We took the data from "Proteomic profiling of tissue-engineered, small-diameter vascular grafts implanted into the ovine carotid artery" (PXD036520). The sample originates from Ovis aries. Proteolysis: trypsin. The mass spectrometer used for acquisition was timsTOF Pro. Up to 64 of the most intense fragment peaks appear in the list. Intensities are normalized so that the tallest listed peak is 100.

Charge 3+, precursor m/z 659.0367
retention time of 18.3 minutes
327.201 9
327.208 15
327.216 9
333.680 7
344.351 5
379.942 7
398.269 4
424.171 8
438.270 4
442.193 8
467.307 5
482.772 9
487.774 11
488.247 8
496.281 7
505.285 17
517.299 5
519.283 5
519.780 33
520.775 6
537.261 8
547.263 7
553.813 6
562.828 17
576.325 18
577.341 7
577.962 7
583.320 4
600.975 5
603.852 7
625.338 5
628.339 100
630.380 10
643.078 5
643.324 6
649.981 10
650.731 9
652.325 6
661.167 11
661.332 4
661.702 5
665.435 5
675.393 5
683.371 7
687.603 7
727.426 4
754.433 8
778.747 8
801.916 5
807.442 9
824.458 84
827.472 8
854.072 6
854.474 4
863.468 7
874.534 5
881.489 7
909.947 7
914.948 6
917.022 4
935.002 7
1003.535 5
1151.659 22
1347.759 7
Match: AAKPTKPAASDLPVPAEGVR
Reliability: uncertain, 60%
Neutral mass: 1974.088 Da
Identified fragments: 628.339 (y6); 824.458 (y8); 917.022 (y18²⁺); 519.780 (b11²⁺); 576.325 (b12²⁺); 1347.759 (b14); 807.442 (y8-NH3); 327.201 (int(KPT)); 442.193 (int(PAASD))